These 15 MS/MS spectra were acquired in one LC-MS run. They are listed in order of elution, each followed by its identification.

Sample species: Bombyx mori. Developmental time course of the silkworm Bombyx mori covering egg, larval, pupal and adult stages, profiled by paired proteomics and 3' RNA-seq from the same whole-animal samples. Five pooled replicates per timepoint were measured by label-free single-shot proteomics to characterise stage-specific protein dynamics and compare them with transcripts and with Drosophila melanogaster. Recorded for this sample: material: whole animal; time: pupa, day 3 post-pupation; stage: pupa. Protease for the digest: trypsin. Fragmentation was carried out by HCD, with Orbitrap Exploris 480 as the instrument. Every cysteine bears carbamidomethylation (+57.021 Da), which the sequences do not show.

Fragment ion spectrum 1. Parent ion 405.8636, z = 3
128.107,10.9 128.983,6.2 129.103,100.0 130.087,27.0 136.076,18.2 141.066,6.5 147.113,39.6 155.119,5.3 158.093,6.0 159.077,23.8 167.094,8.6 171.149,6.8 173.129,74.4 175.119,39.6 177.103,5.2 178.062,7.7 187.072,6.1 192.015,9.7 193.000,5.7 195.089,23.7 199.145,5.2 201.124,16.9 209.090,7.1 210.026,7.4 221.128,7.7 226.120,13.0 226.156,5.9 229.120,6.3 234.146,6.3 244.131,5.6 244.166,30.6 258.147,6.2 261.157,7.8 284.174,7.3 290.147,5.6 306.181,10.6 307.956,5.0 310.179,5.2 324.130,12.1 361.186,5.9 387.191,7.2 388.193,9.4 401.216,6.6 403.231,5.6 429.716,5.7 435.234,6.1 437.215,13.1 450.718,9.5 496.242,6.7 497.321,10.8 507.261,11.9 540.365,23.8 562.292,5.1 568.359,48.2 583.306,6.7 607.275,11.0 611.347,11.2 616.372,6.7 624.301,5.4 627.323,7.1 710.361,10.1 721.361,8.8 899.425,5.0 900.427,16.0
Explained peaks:
- y1, 175.119
- y3, 435.234
- y6, 721.361
- y6++, 361.186
- y7++, 429.716
- b2, 229.120
- y1-NH3, 158.093
- a2, 201.124
- Imm-Y, 136.076
Sequence: VEEHAQSPYR, 0.90

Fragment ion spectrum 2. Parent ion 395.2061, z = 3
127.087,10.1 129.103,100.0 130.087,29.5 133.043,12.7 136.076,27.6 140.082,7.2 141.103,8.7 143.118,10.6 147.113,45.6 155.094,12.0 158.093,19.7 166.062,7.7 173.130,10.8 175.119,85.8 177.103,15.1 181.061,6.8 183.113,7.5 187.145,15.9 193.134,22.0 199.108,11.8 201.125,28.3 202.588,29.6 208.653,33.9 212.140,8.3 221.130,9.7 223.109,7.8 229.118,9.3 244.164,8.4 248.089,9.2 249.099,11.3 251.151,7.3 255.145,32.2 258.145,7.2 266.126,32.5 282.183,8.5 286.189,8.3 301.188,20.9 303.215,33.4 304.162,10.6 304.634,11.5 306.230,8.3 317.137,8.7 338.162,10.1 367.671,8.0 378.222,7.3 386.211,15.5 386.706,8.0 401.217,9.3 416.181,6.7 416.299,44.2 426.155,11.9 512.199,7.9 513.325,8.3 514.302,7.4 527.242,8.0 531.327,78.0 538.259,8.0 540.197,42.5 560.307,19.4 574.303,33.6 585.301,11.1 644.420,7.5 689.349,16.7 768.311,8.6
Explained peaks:
- y1, 175.119
- y2, 303.215
- y3, 416.299
- y3++, 208.653
- y4, 531.327
- b2, 266.126
- b3, 426.155
- b4, 540.197
- b6, 768.311
- y1-NH3, 158.093
- y2-NH3, 286.189
- y4-NH3, 514.302
- b2-NH3, 249.099
- Imm-C(cam), 133.043
Sequence: HQCNIDLKR, 0.99

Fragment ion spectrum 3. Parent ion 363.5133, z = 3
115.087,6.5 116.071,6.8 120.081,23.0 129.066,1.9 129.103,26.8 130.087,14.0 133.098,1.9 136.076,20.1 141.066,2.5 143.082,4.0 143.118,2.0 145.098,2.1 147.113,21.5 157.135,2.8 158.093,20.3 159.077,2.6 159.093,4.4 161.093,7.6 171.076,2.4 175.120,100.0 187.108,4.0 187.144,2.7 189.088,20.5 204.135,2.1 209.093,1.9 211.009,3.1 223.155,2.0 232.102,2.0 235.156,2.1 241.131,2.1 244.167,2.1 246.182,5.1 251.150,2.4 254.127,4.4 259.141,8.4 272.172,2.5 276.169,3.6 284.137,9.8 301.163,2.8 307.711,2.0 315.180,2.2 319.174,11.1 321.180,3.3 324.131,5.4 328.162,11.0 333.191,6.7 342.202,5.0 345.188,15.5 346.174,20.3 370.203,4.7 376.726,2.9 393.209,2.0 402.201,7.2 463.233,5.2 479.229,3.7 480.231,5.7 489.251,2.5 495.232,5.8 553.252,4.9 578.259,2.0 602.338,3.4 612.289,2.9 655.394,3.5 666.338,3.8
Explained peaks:
- y1, 147.113
- y2, 246.182
- y4, 553.252
- y5, 666.338
- y6++, 402.201
- y8++, 495.232
- y1-NH3, 130.087
- y4-CH4SO, 489.251
- y5-CH4SO, 602.338
- y6-CH4SO++, 370.203
- y8-CH4SO++, 463.233
- a2, 129.103
Sequence: VGEHICM(ox)VK, 0.99

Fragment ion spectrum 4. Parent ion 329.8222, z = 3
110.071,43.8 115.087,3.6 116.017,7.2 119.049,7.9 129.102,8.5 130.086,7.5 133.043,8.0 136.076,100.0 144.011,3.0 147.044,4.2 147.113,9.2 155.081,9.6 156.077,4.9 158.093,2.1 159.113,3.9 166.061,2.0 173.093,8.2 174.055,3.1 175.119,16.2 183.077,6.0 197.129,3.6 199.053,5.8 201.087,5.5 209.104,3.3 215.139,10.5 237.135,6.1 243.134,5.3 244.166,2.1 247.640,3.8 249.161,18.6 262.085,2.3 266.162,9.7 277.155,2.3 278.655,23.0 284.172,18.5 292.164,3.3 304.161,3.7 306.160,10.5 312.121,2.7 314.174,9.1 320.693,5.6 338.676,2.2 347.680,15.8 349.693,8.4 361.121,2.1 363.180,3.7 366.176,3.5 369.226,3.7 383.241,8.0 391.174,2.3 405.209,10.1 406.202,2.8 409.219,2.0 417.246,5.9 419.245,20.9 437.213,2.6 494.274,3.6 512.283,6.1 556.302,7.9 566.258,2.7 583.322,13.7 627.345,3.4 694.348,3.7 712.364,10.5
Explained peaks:
- y1, 175.119
- y2, 306.160
- y3, 419.245
- y4, 556.302
- y4++, 278.655
- y5, 627.345
- y5++, 314.174
- y6++, 349.693
- b3, 361.121
- y1-NH3, 158.093
- y7-H2O++, 405.209
- a1, 133.043
- a2, 262.085
- Imm-H, 110.071
Sequence: CEAAHLMR, 0.99

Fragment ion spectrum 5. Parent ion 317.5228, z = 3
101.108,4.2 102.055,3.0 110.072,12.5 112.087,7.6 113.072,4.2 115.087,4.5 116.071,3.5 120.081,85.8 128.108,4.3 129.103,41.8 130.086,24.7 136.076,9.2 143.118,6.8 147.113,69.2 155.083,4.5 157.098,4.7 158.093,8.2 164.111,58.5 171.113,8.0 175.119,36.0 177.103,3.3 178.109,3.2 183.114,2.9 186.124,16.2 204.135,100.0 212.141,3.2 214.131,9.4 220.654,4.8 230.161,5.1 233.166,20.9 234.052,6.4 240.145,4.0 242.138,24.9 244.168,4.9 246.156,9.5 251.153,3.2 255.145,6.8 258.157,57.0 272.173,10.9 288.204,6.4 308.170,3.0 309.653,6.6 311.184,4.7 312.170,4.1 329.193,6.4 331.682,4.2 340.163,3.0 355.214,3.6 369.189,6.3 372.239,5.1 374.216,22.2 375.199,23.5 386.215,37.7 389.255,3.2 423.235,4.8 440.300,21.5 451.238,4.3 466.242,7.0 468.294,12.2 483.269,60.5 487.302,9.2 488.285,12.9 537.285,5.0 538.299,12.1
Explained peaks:
- y1, 175.119
- y2, 272.173
- y3, 329.193
- y4, 386.215
- y5, 483.269
- y5++, 242.138
- b2, 258.157
- b3++, 178.109
- b4, 468.294
- y1-NH3, 158.093
- y2-NH3, 255.145
- y3-H2O, 311.184
- y3-NH3, 312.170
- y4-NH3, 369.189
- y5-NH3, 466.242
- b2-H2O, 240.145
- b7-NH3++, 331.682
- a2, 230.161
- a4, 440.300
- Imm-R-NH3, 112.087
Sequence: RTPIPGGPR, 0.99

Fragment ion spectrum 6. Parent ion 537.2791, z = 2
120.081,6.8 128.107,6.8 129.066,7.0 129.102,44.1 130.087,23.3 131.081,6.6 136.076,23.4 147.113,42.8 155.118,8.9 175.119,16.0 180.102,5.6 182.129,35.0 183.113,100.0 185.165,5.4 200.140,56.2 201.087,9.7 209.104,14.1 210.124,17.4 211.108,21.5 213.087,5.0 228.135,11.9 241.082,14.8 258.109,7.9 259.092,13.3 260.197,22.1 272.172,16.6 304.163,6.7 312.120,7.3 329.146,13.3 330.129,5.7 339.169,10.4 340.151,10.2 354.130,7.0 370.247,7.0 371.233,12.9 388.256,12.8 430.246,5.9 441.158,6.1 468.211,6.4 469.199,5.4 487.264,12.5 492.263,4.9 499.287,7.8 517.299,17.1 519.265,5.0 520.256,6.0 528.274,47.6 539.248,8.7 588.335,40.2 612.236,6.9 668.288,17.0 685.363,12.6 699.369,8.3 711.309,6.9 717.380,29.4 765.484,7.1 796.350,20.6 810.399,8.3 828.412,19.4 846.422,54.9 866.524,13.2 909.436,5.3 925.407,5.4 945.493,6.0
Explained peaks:
- y1, 147.113
- y2, 260.197
- y3, 388.256
- y4, 517.299
- y5, 588.335
- y6, 717.380
- y7, 846.422
- y8, 945.493
- b2, 228.135
- y1-H2O, 129.102
- y1-NH3, 130.087
- y3-H2O, 370.247
- y3-NH3, 371.233
- y4-H2O, 499.287
- y6-H2O, 699.369
- y7-H2O, 828.412
- b2-H2O, 210.124
- b2-NH3, 211.108
- b3-H2O, 339.169
- b3-NH3, 340.151
- b4-H2O, 468.211
- b4-NH3, 469.199
- b5-H2O, 539.248
- b6-H2O, 668.288
- b7-H2O, 796.350
- b8-H2O, 909.436
- a2, 200.140
- prec-H2O++, 528.274
- int(EA), 201.087
- int(EE-H2O), 241.082
- int(EQ), 258.109
- int(EE), 259.092
- int(EEA-H2O), 312.120
- int(AEQ), 329.146
- int(EEA), 330.129
Sequence: QVEEAEQLK, 0.99
Probably mixed in: SASNHDVVDPTGPGTR (3+, m/z 537.26): y1 175.119, y5 487.264, b6 612.236, y7 685.363, b7 711.309, b9 925.407

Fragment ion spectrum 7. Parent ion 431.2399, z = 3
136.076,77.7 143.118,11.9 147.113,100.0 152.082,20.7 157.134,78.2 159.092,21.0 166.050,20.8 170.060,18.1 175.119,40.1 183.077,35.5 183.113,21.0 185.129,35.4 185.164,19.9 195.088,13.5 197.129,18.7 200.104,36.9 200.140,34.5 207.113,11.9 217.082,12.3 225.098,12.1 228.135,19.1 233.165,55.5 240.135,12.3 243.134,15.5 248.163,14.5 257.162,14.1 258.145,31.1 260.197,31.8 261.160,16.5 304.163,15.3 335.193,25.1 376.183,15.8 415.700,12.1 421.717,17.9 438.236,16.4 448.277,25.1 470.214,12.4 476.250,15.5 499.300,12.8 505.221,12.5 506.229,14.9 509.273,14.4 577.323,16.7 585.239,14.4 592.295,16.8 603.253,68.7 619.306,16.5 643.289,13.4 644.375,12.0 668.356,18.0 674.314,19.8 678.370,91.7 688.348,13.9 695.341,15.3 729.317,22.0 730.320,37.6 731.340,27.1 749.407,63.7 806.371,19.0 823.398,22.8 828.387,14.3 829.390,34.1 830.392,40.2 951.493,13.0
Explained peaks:
- y1, 147.113
- y3, 438.236
- y4, 509.273
- y6, 695.341
- y7, 823.398
- y8, 951.493
- y8++, 476.250
- b2, 228.135
- y2-H2O, 257.162
- y2-NH3, 258.145
- y7-NH3, 806.371
- a2, 200.140
- Imm-Y, 136.076
Sequence: INLKQDAAYQK, 0.99
Probably mixed in: LATELSTK (2+, m/z 431.75): b2 185.129, y2 248.163, y3 335.193, y4 448.277, y5 577.323, y6 678.370, y7 749.407

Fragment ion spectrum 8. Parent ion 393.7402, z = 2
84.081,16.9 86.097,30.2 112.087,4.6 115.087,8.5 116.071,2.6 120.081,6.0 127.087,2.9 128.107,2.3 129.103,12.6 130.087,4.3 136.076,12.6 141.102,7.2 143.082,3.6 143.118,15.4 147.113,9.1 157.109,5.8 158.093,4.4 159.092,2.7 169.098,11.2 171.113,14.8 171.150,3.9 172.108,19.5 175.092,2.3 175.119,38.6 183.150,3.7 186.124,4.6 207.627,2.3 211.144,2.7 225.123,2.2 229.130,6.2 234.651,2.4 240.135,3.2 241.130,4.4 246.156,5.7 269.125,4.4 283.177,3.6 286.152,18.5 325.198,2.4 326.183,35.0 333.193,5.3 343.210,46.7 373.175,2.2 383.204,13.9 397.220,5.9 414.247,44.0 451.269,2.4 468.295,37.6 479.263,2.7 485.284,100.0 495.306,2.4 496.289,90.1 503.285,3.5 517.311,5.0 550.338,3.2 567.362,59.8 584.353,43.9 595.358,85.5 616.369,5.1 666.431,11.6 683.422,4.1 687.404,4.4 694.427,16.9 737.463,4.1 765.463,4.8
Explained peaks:
- y1, 147.113
- y4, 503.285
- y5, 616.369
- y6, 687.404
- b2, 171.113
- y1-H2O, 129.103
- y1-NH3, 130.087
- y3-NH3, 373.175
- a2, 143.118
- Imm-K-NH3, 84.081
- Imm-L/I, 86.097
Sequence: VALLQDK, 0.90
Probably mixed in: REPLVVAAPAR (3+, m/z 393.57): y1 175.119, y2 246.156, b2 286.152, y3 343.210, b3 383.204, y4 414.247, y5 485.284, b4 496.289, y6 584.353, b5 595.358, y7 683.422, b6 694.427, b7 765.463

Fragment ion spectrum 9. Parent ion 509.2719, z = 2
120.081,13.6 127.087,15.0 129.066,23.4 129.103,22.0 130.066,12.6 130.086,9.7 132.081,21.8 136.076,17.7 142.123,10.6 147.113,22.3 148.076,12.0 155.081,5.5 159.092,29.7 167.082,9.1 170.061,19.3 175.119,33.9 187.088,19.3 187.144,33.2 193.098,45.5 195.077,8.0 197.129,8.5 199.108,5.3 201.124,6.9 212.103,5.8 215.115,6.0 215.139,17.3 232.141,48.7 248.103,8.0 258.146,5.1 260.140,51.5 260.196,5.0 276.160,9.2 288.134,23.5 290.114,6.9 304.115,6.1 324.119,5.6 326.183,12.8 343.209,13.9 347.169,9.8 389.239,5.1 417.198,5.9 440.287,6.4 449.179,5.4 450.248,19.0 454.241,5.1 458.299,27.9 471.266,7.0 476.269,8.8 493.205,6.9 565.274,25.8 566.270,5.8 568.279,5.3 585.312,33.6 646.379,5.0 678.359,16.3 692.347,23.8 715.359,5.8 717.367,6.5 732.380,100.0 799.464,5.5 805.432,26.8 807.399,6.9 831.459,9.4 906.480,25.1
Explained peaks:
- y1, 147.113
- y6, 646.379
- y8, 831.459
- y1-H2O, 129.103
- y1-NH3, 130.086
- y4-NH3++, 215.139
- Imm-W, 159.092
Sequence: WGQAEISVK, 0.90

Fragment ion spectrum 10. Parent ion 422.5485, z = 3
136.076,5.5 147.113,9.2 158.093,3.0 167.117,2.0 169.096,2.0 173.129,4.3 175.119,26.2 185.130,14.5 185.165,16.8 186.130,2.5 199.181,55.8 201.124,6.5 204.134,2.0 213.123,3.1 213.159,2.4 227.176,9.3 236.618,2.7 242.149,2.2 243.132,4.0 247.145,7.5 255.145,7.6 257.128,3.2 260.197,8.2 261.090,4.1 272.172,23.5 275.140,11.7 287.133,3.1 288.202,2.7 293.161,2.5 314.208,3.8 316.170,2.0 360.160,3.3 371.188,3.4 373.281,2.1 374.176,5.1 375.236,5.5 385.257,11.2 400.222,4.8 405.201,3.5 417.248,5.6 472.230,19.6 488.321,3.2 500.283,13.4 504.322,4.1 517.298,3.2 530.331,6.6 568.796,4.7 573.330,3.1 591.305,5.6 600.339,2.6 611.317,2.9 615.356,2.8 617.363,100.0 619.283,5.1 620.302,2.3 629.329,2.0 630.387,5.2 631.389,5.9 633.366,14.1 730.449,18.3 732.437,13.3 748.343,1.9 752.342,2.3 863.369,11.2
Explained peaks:
- y1, 175.119
- y2, 272.172
- y3, 385.257
- y4, 500.283
- y5, 629.329
- y9++, 568.796
- y1-NH3, 158.093
- y2-NH3, 255.145
- y5-H2O, 611.317
- b4-H2O, 472.230
- b4-H2O++, 236.618
- b6-H2O, 748.343
- b7-H2O, 863.369
Sequence: EGFRFEDLPR, 0.99

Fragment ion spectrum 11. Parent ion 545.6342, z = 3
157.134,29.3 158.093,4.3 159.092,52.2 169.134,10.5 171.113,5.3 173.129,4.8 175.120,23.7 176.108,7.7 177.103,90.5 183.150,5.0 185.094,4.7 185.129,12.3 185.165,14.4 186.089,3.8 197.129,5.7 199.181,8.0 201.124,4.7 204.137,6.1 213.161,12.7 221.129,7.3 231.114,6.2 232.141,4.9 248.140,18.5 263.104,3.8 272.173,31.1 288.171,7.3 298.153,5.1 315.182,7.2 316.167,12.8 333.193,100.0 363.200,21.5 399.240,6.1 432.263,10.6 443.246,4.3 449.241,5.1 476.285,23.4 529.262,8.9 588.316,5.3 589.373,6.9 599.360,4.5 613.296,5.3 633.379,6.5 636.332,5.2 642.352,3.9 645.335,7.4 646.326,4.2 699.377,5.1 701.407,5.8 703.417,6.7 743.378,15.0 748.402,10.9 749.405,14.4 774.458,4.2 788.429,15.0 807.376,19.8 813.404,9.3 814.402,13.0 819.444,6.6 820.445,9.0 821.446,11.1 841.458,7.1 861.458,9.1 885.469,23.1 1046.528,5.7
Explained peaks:
- y1, 175.120
- y3, 363.200
- y4, 476.285
- y5, 589.373
- y6, 703.417
- y7, 774.458
- b6, 599.360
- b8, 861.458
- b10, 1046.528
- y1-NH3, 158.093
- y12-NH3++, 645.335
Sequence: KTVVGNFDANLISTR, 0.90

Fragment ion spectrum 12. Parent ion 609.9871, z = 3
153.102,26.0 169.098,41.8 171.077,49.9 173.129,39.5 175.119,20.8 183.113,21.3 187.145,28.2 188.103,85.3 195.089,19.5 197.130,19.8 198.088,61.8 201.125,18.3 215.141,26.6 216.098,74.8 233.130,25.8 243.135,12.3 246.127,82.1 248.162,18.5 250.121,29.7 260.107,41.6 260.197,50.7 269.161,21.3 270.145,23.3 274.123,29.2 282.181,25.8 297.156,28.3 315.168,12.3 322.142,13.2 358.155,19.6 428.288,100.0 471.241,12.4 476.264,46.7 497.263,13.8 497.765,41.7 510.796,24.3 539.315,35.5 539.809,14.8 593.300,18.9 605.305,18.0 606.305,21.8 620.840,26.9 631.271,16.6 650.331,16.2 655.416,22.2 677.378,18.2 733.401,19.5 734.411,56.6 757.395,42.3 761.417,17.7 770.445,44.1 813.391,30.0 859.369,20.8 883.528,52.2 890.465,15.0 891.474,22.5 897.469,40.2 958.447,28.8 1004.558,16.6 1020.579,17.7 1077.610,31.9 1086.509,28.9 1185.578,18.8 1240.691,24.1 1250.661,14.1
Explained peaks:
- y2, 260.197
- y4, 428.288
- y6, 655.416
- y7, 770.445
- y8, 883.528
- y9, 1020.579
- y9++, 510.796
- y10, 1077.610
- y10++, 539.315
- y11++, 620.840
- y12++, 677.378
- y13++, 757.395
- b2, 216.098
- b3, 315.168
- b2-H2O, 198.088
- b3-H2O, 297.156
- a2, 188.103
- int(PAL), 282.181
- int(YGH), 358.155
Sequence: NTVCIYGHLDVQPALK, 0.99

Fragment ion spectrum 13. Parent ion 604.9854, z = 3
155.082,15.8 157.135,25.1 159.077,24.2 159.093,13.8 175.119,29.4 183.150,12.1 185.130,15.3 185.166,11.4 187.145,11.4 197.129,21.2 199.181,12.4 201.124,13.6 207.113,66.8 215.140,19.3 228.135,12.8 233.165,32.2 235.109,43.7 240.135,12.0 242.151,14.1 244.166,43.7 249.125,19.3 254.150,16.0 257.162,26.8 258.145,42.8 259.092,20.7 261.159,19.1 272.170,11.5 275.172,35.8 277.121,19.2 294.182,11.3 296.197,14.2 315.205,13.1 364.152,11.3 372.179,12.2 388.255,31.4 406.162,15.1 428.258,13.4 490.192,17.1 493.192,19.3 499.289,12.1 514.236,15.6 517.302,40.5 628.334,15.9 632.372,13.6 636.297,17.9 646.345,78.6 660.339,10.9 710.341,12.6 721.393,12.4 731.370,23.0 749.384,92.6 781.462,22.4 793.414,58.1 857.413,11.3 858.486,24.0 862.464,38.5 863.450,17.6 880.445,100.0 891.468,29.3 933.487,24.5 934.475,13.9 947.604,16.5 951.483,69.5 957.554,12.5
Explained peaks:
- y2, 275.172
- y3, 388.255
- y4, 517.302
- y5, 646.345
- y6, 793.414
- y7, 880.445
- y8, 951.483
- b7, 749.384
- b8, 862.464
- y2-H2O, 257.162
- y2-NH3, 258.145
- y4-H2O, 499.289
- y5-H2O, 628.334
- b6-H2O, 660.339
- b7-H2O, 731.370
- a7, 721.393
- int(AL-CO), 157.135
- int(SA), 159.077
- int(AL), 185.130
- int(FS-CO), 207.113
- int(FS), 235.109
- int(LQ), 242.151
- int(FE-CO), 249.125
- int(EE), 259.092
- int(FE), 277.121
- int(SFE), 364.152
- int(EEL), 372.179
- int(FEE), 406.162
- int(SFEE), 493.192
Sequence: IKDFSSALASFEELQK, 0.99

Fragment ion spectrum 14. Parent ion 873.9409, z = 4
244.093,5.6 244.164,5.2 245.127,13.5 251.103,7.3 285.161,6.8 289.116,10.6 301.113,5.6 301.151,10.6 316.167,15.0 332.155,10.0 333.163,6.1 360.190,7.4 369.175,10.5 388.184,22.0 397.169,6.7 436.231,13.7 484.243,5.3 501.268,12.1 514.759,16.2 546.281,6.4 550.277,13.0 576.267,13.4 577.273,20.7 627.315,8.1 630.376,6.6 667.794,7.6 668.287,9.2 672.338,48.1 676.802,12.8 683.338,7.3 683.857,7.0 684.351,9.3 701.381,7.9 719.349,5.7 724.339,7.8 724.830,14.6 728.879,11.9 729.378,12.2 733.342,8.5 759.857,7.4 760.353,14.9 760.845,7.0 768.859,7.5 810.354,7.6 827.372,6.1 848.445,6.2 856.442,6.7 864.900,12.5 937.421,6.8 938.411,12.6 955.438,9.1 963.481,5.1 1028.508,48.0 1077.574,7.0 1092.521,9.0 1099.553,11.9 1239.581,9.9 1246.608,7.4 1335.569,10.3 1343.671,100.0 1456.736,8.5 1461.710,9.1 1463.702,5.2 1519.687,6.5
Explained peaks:
- y4, 546.281
- y5, 683.338
- y8, 1028.508
- y8++, 514.759
- y9, 1099.553
- y9++, 550.277
- y10, 1246.608
- y11, 1343.671
- y11++, 672.338
- y12++, 728.879
- b2, 244.093
- b3, 301.113
- b7, 827.372
- b8, 955.438
- b12++, 676.802
- b13++, 733.342
- b14++, 768.859
- y5-H2O++, 333.163
- b4-NH3, 397.169
- b8-H2O, 937.421
- b8-NH3, 938.411
- b12-NH3, 1335.569
- b12-H2O++, 667.794
- b12-NH3++, 668.287
- b13-H2O++, 724.339
- b13-NH3++, 724.830
- b14-NH3, 1519.687
- b14-H2O++, 759.857
- b14-NH3++, 760.353
- int(SSN), 289.116
- int(SNV), 301.151
- int(PFA), 316.167
- int(SSNV), 388.184
- y12++ 13C, 729.378
Sequence: QDGIEFHQPEGNLAISSNVIPFAPTFHSFHR, 0.90
Probably mixed in: DYTQFEDFGPMLQR (2+, m/z 873.89): y6 701.381, y7 848.445, y8 963.481, y9 1092.521, y10 1239.581

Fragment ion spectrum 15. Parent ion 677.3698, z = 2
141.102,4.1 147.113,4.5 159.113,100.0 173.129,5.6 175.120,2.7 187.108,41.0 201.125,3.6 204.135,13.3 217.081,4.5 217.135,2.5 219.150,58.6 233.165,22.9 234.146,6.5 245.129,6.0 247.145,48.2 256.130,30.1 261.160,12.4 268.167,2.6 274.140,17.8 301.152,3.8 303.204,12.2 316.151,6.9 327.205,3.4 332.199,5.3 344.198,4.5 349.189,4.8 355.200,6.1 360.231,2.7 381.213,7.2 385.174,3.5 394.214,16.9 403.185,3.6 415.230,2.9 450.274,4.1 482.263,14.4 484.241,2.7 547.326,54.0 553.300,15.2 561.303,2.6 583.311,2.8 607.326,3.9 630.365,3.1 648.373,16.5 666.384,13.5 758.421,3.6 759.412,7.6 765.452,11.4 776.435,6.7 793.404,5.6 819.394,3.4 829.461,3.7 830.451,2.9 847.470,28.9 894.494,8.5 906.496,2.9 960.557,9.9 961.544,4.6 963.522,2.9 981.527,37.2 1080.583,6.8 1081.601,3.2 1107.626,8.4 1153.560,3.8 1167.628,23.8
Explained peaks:
- y1, 147.113
- y2, 234.146
- y3, 381.213
- y4, 482.263
- y5, 553.300
- y6, 666.384
- y7, 765.452
- y8, 894.494
- y9, 981.527
- y11, 1167.628
- b2, 187.108
- b3, 274.140
- y6-H2O, 648.373
- y9-H2O, 963.522
- b3-H2O, 256.130
- b4-H2O, 355.200
- a2, 159.113
- int(SE), 217.081
- int(VSE), 316.151
- int(SVSE), 403.185
Sequence: SVSVSEVLATFSK, 0.99